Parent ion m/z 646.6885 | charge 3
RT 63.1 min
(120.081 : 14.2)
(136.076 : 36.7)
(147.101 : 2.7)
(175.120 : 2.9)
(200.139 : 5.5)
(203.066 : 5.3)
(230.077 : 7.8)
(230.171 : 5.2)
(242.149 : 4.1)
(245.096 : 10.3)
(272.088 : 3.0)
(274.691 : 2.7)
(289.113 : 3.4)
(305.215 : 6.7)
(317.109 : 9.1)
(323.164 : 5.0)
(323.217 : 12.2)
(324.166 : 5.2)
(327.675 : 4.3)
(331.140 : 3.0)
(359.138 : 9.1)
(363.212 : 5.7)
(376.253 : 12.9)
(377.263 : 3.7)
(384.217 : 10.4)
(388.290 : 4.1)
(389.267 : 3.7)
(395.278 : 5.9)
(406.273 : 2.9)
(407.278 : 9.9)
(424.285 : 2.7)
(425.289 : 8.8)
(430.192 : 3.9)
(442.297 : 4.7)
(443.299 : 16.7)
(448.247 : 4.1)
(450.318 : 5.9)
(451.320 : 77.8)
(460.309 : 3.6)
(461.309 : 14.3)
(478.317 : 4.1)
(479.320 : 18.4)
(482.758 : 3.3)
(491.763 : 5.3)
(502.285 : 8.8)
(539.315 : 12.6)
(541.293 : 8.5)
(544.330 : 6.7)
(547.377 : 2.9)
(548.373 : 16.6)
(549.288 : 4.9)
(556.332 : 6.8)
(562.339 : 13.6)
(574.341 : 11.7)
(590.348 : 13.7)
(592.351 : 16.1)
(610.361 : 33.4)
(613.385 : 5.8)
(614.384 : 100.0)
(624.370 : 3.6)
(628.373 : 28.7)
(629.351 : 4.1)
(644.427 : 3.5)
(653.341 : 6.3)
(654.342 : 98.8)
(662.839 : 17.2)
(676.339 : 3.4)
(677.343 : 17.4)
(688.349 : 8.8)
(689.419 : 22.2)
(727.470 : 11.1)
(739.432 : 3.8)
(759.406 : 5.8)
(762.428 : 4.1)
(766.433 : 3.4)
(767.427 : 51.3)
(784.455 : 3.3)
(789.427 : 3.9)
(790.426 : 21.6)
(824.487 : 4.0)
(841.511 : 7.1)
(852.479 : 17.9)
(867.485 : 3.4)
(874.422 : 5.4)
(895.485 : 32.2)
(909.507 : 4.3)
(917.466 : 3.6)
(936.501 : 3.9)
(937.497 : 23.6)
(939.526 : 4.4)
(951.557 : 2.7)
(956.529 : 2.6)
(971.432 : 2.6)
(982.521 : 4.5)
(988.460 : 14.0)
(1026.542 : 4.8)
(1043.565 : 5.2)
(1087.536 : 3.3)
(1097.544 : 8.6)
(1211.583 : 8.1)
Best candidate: [TMTpro]-AYDLQSDNLYK[TMTpro], 50%; else [TMTpro]-AYDLQSDNIYK[TMTpro], 50%
Peak annotations (best match): 136.08 -> imm. Y; 203.07 -> SD internal; 230.08 -> DN internal; 242.15 -> LQ internal; 305.22 -> whole tag; 317.11 -> SDN internal; 376.25 -> b1; 430.19 -> SDNL internal; 451.32 -> y1; 539.32 -> b2; 614.38 -> y2; 654.34 -> b3; 727.47 -> y3; 739.43 -> a4; 767.43 -> b4; 824.49 -> y4-17; 841.51 -> y4; 867.49 -> a5; 895.49 -> b5; 956.53 -> y5; 982.52 -> b6; 1026.54 -> y6-17; 1043.57 -> y6; 1097.54 -> b7; 1211.58 -> b8
Further peaks fit a co-eluting peptide: [TMTpro]-LGDVYVNDAFGTAHR (3+), giving 175.12 -> y1; 541.29 -> y5; 590.35 -> b3; 688.35 -> y6; 689.42 -> b4; 852.48 -> b5; 874.42 -> y8; 951.56 -> b6; 988.46 -> y9; 1087.54 -> y10

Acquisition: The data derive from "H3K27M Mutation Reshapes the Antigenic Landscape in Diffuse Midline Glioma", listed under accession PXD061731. The sample was taken from Homo sapiens. Conditions of this sample: strain: BT245; material: cells; genotype: H3K27M mutant (parental); health: diffuse midline glioma, H3K27-altered; treatment: untreated; medium: tumour stem medium; extract: HLA class I immunoprecipitation (W6/32). The digest was prepared with trypsin. Instrument: Orbitrap Exploris 480; fragmentation: HCD.